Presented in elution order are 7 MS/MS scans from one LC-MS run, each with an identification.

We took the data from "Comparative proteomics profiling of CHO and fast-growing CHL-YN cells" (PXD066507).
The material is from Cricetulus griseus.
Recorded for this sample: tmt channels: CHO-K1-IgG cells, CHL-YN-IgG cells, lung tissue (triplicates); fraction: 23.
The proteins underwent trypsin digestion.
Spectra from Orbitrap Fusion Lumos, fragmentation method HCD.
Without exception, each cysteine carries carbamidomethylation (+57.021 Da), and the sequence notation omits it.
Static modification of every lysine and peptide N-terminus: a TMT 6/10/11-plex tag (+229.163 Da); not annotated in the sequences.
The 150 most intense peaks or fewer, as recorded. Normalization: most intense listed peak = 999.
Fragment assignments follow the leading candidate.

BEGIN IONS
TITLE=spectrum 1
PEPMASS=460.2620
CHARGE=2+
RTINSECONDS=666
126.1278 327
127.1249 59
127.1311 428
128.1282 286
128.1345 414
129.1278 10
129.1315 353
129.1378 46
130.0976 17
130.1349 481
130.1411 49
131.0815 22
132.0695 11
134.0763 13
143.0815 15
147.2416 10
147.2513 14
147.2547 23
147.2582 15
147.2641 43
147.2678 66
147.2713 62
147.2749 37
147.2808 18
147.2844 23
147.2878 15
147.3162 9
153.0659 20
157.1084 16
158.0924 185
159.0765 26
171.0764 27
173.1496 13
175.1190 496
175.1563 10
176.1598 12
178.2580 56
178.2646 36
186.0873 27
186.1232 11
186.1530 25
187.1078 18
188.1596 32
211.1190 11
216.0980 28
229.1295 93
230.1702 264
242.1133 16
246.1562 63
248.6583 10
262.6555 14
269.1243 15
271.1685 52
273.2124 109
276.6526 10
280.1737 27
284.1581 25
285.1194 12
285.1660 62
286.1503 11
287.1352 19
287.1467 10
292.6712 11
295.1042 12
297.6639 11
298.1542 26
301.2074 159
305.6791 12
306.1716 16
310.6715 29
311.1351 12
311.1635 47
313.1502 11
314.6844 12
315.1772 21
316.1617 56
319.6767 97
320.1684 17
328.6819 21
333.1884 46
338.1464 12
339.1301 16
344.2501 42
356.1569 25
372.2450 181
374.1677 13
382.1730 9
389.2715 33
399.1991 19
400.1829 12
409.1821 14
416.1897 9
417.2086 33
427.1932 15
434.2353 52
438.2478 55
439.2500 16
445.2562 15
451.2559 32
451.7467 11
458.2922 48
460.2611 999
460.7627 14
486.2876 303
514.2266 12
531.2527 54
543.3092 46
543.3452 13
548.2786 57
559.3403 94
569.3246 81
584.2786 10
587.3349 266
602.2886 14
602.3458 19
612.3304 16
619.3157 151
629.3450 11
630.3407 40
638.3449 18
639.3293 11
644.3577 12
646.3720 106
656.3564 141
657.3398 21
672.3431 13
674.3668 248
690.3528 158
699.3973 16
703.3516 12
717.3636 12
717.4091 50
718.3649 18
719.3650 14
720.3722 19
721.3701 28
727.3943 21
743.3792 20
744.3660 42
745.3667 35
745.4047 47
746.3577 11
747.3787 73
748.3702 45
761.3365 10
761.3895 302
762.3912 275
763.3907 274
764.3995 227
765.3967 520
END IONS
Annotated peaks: y1 +R (175.1190); y2 +A (246.1562); y3 +S (333.1884); y4 +T (434.2353); y5 +N (548.2786); y6 +A (619.3157); b1 +A (301.2074); b2 +A (372.2450); b3 +N (486.2876); b4 +T (587.3349); b5 +S (674.3668); b6 +A (745.4047); y1-H2O (157.1084); y1-NH3 (158.0924); y2-NH3 (229.1295); y3-H2O (315.1772); y3-NH3 (316.1617); y4-NH3 (417.2086); y5-NH3 (531.2527); y6-NH3 (602.2886); b4-H2O (569.3246); b5-H2O (656.3564); b5-NH3 (657.3398); b6-H2O (727.3943); a1 (273.2124); a2 (344.2501); a3 (458.2922); a4 (559.3403); a5 (646.3720); a6 (717.4091); parent-H2O^2 (451.2559); parent-NH3^2 (451.7467); parent^2 (460.2611); int. SA-CO (131.0815); int. SA (159.0765); int. AN (186.0873); int. NT (216.0980); int. ANT-H2O (269.1243); int. ANT (287.1352); int. ANTS (374.1677); tag ion (230.1702); reporter ion (126.1278); reporter ion (127.1249); reporter ion (127.1311); reporter ion (128.1282); reporter ion (128.1345); reporter ion (129.1278); reporter ion (129.1315); reporter ion (129.1378); reporter ion (130.1349); reporter ion (130.1411); parent^2 iso1 (460.7627)
Suggested sequence: AANTSAR (prob. 99%)
PTMs: only the fixed ones
Formula: C34[13C]4H67N12[15N]O13
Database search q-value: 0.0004
Neutral mass: 918.509 Da

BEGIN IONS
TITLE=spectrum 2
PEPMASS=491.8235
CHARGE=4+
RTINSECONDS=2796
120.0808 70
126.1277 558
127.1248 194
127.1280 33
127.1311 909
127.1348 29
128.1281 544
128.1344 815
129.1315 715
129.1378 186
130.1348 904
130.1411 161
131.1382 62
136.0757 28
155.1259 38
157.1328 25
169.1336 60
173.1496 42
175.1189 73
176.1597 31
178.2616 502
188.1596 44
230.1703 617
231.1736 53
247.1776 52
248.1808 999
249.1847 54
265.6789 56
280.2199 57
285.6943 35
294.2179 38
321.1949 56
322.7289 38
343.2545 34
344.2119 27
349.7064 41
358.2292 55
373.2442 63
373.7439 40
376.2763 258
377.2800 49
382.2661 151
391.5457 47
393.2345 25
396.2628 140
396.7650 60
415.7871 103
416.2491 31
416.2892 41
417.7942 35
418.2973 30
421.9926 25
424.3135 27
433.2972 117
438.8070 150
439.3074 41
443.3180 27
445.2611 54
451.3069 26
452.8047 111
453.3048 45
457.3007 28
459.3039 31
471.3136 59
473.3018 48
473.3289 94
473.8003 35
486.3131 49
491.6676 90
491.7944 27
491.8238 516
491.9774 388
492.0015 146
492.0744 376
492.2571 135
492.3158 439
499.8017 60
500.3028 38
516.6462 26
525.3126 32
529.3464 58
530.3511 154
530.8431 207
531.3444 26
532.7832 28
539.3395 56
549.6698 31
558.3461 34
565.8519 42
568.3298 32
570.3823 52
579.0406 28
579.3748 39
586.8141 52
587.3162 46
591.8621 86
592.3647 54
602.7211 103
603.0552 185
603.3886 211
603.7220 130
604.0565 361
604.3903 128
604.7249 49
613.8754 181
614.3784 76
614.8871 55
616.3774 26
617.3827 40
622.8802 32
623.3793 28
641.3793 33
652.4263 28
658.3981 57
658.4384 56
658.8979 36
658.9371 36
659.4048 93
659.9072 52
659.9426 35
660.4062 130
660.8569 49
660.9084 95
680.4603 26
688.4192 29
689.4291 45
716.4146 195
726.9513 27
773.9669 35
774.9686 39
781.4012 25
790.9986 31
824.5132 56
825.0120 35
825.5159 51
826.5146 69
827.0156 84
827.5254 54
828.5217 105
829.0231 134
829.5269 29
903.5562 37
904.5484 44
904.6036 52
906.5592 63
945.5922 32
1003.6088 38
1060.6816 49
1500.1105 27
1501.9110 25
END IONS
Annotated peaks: y1 +K (376.2763); y3^2 +TK (417.7942); y5 +PE (1060.6816); y5^2 (530.8431); y8^2 +GFL (689.4291); b1^2 +K (294.2179); b2^2 +G (322.7289); b3^2 +F (396.2628); b4 +L (904.6036); b4^2 (452.8047); b6^2 +PE (565.8519); b7^2 +T (616.3774); parent^4 (491.8238); F immonium (120.0808); tag ion (230.1703); reporter ion (126.1277); reporter ion (127.1248); reporter ion (127.1280); reporter ion (127.1311); reporter ion (127.1348); reporter ion (128.1281); reporter ion (128.1344); reporter ion (129.1315); reporter ion (129.1378); reporter ion (130.1348); reporter ion (130.1411); reporter ion (131.1382); tag ion iso1 (231.1736); y1 iso1 (377.2800); b3^2 iso1 (396.7650); y3^2 iso1 (418.2973); b4^2 iso1 (453.3048); parent^4 iso1 (492.0744); y5^2 iso1 (531.3444)
Suggested sequence: KGFLPETKK (prob. 90%)
PTMs: only the fixed ones
Formula: C81[13C]16H162N16[15N]4O21
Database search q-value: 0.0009
Neutral mass: 1963.265 Da

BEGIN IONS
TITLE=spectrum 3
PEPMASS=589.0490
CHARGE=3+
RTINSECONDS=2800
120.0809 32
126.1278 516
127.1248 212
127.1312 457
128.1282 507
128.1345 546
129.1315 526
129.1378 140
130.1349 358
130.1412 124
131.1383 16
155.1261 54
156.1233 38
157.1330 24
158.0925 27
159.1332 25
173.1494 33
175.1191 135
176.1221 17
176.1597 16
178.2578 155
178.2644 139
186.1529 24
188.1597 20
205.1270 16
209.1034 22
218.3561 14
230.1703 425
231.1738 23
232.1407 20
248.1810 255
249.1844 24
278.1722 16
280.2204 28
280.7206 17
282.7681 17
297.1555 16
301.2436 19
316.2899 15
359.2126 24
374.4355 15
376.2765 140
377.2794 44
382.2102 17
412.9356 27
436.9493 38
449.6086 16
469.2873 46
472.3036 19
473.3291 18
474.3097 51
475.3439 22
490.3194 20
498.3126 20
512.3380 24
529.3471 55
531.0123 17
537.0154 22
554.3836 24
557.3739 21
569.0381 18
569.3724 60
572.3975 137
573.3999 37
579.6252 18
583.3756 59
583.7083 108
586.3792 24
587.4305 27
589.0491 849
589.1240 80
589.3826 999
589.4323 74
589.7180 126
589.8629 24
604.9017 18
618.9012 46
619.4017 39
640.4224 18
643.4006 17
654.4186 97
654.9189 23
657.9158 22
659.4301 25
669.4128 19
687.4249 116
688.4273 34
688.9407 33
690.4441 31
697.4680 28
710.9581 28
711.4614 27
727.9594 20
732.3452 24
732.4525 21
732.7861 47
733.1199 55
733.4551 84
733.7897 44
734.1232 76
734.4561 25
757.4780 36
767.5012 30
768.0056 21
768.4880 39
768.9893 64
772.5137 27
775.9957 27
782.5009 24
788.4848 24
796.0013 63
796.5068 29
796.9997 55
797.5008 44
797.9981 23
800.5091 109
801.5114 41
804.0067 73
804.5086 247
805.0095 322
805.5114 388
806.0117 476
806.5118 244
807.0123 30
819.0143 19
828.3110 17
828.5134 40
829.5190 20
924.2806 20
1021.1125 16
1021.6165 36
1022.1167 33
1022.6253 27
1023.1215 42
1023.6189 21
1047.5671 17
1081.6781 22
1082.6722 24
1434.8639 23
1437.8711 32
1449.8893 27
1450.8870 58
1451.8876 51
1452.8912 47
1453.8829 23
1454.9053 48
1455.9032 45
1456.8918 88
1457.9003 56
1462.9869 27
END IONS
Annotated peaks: y1 +R (175.1191); y2 +G (232.1407); y5 +ALL (529.3471); b1 +K (587.4305); b3^2 +YK (554.3836); b4^2 +E (618.9012); b5^2 +A (654.4186); b6^2 +L (710.9581); b7^2 +L (767.5012); y1-NH3 (158.0925); parent-NH3^3 (583.3756); parent^3 (589.0491); tag ion (230.1703); reporter ion (126.1278); reporter ion (127.1248); reporter ion (127.1312); reporter ion (128.1282); reporter ion (128.1345); reporter ion (129.1315); reporter ion (129.1378); reporter ion (130.1349); reporter ion (130.1412); reporter ion (131.1383); y1 iso1 (176.1221); tag ion iso1 (231.1738); parent-NH3^3 iso1 (583.7083); parent^3 iso1 (589.3826); parent^3 iso2 (589.7180); b4^2 iso1 (619.4017); b5^2 iso1 (654.9189); b6^2 iso1 (711.4614); b7^2 iso1 (768.0056)
Suggested sequence: KYKEALLGR (prob. 90%)
PTMs: only the fixed ones
Formula: C73[13C]12H144N17[15N]3O19
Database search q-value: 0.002
Neutral mass: 1764.125 Da

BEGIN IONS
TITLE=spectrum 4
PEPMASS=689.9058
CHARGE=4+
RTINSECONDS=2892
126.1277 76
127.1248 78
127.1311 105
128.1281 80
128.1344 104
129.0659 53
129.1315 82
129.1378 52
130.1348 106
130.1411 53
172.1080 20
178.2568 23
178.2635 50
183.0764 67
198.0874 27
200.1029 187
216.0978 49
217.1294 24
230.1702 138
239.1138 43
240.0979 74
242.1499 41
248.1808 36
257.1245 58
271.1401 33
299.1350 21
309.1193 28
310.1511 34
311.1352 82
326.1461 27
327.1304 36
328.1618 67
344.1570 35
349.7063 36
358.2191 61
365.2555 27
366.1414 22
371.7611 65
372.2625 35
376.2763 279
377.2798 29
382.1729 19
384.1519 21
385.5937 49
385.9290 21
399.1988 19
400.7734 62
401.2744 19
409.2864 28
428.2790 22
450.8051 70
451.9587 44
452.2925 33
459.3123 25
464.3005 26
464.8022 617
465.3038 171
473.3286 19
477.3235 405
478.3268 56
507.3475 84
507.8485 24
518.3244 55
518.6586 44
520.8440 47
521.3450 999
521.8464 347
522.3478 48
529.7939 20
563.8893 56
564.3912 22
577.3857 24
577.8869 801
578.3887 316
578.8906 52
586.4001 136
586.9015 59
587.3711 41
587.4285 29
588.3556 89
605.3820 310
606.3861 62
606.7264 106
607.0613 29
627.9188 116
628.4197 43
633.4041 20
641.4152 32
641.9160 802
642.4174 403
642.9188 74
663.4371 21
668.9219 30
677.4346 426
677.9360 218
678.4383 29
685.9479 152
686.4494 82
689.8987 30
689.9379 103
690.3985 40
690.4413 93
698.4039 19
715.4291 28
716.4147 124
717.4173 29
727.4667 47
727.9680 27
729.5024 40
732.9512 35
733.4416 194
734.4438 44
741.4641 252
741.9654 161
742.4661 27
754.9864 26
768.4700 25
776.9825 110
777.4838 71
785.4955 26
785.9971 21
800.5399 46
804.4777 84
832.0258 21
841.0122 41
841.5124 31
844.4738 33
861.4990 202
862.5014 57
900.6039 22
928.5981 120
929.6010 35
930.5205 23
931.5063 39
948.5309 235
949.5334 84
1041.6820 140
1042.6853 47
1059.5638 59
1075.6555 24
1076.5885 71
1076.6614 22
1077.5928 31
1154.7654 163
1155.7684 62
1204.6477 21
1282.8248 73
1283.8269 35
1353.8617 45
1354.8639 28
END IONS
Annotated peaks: y1 +K (376.2763); y2 +T (477.3235); y3 +Q (605.3820); y4 +Q (733.4416); y5 +A (804.4777); y6 +G (861.4990); y7 +S (948.5309); y8 +Q (1076.5885); y9 +Q (1204.6477); b1 +K (587.4285); b3 +AA (729.5024); b3^2 (365.2555); b4 +A (800.5399); b4^2 (400.7734); b5 +Q (928.5981); b5^2 (464.8022); b6 +L (1041.6820); b6^2 (521.3450); b7 +L (1154.7654); b7^2 (577.8869); b8 +Q (1282.8248); b8^2 (641.9160); b9 +A (1353.8617); b9^2 (677.4346); b10^2 +Q (741.4641); b11^2 +A (776.9825); b12^2 +Q (841.0122); y2-H2O (459.3123); y3-H2O (587.3711); y3-NH3 (588.3556); y4-H2O (715.4291); y4-NH3 (716.4147); y4-H2O^2 (358.2191); y6-NH3 (844.4738); y7-H2O (930.5205); y7-NH3 (931.5063); y8-NH3 (1059.5638); y8-H2O^2 (529.7939); b8-NH3^2 (633.4041); b9-NH3^2 (668.9219); b10-NH3^2 (732.9512); b11-NH3^2 (768.4700); a5 (900.6039); int. GA (129.0659); int. AQ-CO (172.1080); int. QS-H2O (198.0874); int. AQ (200.1029); int. QS (216.0978); int. QL (242.1499); int. QQ (257.1245); int. AAQ (271.1401); int. QQS-H2O (326.1461); int. QAQ (328.1618); int. QQS (344.1570); int. QAQA (399.1988); tag ion (230.1702); reporter ion (126.1277); reporter ion (127.1248); reporter ion (127.1311); reporter ion (128.1281); reporter ion (128.1344); reporter ion (129.1315); reporter ion (129.1378); reporter ion (130.1348); reporter ion (130.1411); y1 iso1 (377.2798); b4^2 iso1 (401.2744); b5^2 iso1 (465.3038); y2 iso1 (478.3268); b6^2 iso1 (521.8464); b6^2 iso2 (522.3478); b7^2 iso1 (578.3887); b7^2 iso2 (578.8906); y3 iso1 (606.3861); b8^2 iso1 (642.4174); b8^2 iso2 (642.9188); b9^2 iso1 (677.9360); b9^2 iso2 (678.4383); y4-NH3 iso1 (717.4173); y4 iso1 (734.4438); b10^2 iso1 (741.9654); b10^2 iso2 (742.4661); b11^2 iso1 (777.4838); b12^2 iso1 (841.5124); y6 iso1 (862.5014); b5 iso1 (929.6010); y7 iso1 (949.5334); b6 iso1 (1042.6853); y8 iso1 (1077.5928); b7 iso1 (1155.7684); b8 iso1 (1283.8269); b9 iso1 (1354.8639)
Suggested sequence: KAAAQLLQAQAQQSGAQQTK (prob. 99%)
PTMs: only the fixed ones
Formula: C110[13C]12H209N32[15N]3O36
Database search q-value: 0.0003
Neutral mass: 2755.594 Da

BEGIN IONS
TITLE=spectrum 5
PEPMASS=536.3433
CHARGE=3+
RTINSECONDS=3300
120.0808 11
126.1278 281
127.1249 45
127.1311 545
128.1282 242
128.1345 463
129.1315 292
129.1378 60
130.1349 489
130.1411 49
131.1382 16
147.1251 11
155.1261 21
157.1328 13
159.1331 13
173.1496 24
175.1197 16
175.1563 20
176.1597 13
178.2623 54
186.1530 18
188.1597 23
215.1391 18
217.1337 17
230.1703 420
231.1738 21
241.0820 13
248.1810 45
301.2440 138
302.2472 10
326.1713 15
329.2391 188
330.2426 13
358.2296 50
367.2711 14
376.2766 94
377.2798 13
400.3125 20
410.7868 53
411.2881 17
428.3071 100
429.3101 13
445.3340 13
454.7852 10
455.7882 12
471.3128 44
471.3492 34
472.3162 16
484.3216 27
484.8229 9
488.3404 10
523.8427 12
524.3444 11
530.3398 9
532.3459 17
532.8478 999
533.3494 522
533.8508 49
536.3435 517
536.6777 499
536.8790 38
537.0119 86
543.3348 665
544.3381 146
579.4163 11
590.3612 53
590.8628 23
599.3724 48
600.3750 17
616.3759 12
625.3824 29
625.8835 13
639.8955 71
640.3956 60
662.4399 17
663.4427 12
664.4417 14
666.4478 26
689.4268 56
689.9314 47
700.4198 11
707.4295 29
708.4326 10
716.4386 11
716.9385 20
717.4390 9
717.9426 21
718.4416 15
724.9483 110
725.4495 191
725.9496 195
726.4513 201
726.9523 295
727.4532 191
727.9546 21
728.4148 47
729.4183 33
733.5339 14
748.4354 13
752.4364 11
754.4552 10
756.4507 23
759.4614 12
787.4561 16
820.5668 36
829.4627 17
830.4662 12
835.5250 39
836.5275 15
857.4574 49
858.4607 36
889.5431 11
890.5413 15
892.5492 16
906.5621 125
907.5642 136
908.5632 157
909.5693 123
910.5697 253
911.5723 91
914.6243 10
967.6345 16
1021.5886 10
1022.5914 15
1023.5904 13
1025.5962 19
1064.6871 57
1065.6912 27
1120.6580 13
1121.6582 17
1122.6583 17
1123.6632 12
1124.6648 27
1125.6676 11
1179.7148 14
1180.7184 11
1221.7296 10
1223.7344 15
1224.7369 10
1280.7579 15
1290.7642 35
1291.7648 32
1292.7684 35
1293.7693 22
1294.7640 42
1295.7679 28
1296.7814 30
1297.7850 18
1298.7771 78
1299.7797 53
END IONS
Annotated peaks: y1 +K (376.2766); y2 +K (733.5339); y2^2 (367.2711); y3 +S (820.5668); y3^2 (410.7868); y4 +F (967.6345); y4^2 (484.3216); y5 +P (1064.6871); y5^2 (532.8478); y6 +D (1179.7148); y6^2 (590.3612); y7^2 +V (639.8955); b1 +V (329.2391); b2 +V (428.3071); b3 +D (543.3348); b5 +PF (787.4561); b7^2 +SK (616.3759); y5-H2O^2 (523.8427); a1 (301.2440); a2 (400.3125); a5 (759.4614); parent-H2O^3 (530.3398); parent^3 (536.3435); F immonium (120.0808); tag ion (230.1703); reporter ion (126.1278); reporter ion (127.1249); reporter ion (127.1311); reporter ion (128.1282); reporter ion (128.1345); reporter ion (129.1315); reporter ion (129.1378); reporter ion (130.1349); reporter ion (130.1411); reporter ion (131.1382); tag ion iso1 (231.1738); a1 iso1 (302.2472); b1 iso1 (330.2426); y1 iso1 (377.2798); y3^2 iso1 (411.2881); b2 iso1 (429.3101); y4^2 iso1 (484.8229); y5-H2O^2 iso1 (524.3444); y5^2 iso1 (533.3494); y5^2 iso2 (533.8508); parent^3 iso1 (536.6777); parent^3 iso2 (537.0119); b3 iso1 (544.3381); y6^2 iso1 (590.8628); y7^2 iso1 (640.3956); y5 iso1 (1065.6912); y6 iso1 (1180.7184)
Suggested sequence: VVDPFSKK (prob. 99%)
PTMs: only the fixed ones
Formula: C67[13C]12H130N13[15N]3O18
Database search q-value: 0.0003
Neutral mass: 1606.008 Da

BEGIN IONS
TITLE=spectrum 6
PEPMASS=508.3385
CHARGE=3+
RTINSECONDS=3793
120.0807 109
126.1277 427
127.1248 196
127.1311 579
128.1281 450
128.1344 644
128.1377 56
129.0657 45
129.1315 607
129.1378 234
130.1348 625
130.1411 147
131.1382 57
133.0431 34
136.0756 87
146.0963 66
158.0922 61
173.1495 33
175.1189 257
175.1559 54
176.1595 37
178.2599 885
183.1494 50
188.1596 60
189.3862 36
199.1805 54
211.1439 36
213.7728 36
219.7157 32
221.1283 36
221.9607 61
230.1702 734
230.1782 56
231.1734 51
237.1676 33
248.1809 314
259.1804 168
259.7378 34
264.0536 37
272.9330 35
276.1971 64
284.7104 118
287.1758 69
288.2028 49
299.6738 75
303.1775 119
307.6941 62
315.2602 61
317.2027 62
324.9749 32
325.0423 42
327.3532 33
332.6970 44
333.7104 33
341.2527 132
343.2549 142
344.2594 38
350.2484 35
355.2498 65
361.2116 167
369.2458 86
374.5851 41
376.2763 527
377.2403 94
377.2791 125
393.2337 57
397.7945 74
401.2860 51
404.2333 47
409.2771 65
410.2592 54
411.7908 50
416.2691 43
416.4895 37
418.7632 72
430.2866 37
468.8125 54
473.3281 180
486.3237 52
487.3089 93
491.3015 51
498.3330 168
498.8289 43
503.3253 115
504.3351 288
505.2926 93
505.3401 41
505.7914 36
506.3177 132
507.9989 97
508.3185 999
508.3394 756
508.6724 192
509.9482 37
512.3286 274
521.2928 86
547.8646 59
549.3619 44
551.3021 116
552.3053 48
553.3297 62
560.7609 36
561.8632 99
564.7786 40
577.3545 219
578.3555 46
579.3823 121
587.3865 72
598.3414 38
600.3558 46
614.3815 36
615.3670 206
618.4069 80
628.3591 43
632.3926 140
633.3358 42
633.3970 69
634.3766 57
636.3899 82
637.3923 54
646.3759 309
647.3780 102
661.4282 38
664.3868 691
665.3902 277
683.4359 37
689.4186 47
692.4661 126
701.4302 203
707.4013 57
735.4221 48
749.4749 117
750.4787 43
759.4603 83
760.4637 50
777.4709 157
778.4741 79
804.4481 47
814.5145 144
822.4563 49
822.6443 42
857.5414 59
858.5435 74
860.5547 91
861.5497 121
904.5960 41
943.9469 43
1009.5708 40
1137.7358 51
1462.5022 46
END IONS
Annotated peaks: y1 +R (175.1189); y2 +L (288.2028); y3 +L (401.2860); y5 +SV (587.3865); y6 +N (701.4302); y7 +L (814.5145); y10 +PLL (1137.7358); b4^2 (355.2498); b5^2 +L (411.7908); b6^2 +N (468.8125); b7^2 +S (512.3286); b8^2 +V (561.8632); b9^2 +L (618.4069); y1-NH3 (158.0922); b3-NH3 (579.3823); b4-NH3 (692.4661); b7-H2O^2 (503.3253); parent^3 (508.3394); tag ion (230.1702); reporter ion (126.1277); reporter ion (127.1248); reporter ion (127.1311); reporter ion (128.1281); reporter ion (128.1344); reporter ion (128.1377); reporter ion (129.1315); reporter ion (129.1378); reporter ion (130.1348); reporter ion (130.1411); reporter ion (131.1382); tag ion iso1 (231.1734); parent^3 iso1 (508.6724)
Suggested sequence: RPLLLNSVLLR (prob. 99%)
PTMs: only the fixed ones
Formula: C67[13C]4H128N19[15N]O16
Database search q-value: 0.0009
Neutral mass: 1521.994 Da

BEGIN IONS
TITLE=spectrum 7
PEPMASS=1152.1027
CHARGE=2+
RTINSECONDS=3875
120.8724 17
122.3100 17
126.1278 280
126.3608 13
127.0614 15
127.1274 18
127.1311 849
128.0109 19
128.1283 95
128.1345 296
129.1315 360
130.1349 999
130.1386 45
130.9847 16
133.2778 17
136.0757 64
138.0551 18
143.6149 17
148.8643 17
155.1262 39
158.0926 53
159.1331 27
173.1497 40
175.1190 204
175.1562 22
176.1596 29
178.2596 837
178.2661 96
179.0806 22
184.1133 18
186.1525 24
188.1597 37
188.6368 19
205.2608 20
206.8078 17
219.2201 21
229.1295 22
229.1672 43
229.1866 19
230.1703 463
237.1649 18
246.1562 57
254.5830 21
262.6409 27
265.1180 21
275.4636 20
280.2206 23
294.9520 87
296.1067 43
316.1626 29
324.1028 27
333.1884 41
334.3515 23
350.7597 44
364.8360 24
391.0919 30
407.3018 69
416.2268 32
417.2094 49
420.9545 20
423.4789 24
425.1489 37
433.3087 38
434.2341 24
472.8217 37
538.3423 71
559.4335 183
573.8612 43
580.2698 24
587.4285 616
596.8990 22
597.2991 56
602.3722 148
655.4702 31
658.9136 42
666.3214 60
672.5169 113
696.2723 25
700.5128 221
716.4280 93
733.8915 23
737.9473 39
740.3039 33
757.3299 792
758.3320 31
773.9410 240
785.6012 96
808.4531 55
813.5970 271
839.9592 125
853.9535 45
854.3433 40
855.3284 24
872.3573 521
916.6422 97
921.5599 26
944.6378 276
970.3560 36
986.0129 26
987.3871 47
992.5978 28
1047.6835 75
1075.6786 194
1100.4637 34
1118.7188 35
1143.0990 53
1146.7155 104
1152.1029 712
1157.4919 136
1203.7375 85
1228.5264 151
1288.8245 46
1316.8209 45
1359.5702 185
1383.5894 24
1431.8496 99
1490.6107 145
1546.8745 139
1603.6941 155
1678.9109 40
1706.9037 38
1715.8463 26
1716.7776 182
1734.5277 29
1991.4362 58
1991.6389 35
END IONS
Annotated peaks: y1 +R (175.1190); y2 +A (246.1562); y3 +S (333.1884); y4 +T (434.2341); y5 +Y (597.2991); y6 +C (757.3299); y7 +D (872.3573); y8 +D (987.3871); y9 +I (1100.4637); y10 +G (1157.4919); y11 +A (1228.5264); y12 +M (1359.5702); y13 +M (1490.6107); y14 +L (1603.6941); y15 +L (1716.7776); b1 +K (587.4285); b2 +L (700.5128); b3 +L (813.5970); b4 +M (944.6378); b5 +M (1075.6786); b6 +A (1146.7155); b7 +G (1203.7375); b8 +I (1316.8209); b8^2 (658.9136); b9 +D (1431.8496); b9^2 (716.4280); b10 +D (1546.8745); b10^2 (773.9410); b11 +C (1706.9037); b11^2 (853.9535); b13^2 +YT (986.0129); y1-NH3 (158.0926); y2-NH3 (229.1295); y3-NH3 (316.1626); y4-H2O (416.2268); y4-NH3 (417.2094); y5-NH3 (580.2698); y6-NH3 (740.3039); y7-H2O (854.3433); y7-NH3 (855.3284); y8-NH3 (970.3560); a1 (559.4335); a2 (672.5169); a3 (785.6012); a4 (916.6422); a5 (1047.6835); a6 (1118.7188); a8 (1288.8245); a11 (1678.9109); parent-H2O^2 (1143.0990); parent^2 (1152.1029); int. YT (265.1180); int. CY-CO (296.1067); int. CY (324.1028); int. DDC (391.0919); int. CYT (425.1489); Y immonium (136.0757); tag ion (230.1703); reporter ion (126.1278); reporter ion (127.1274); reporter ion (127.1311); reporter ion (128.1283); reporter ion (128.1345); reporter ion (129.1315); reporter ion (130.1349); reporter ion (130.1386); y6 iso1 (758.3320)
Suggested sequence: KLLMMAGIDDCYTSAR (prob. 99%)
PTMs: only the fixed ones
Formula: C93[13C]8H169N23[15N]2O29S3
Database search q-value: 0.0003
Neutral mass: 2302.191 Da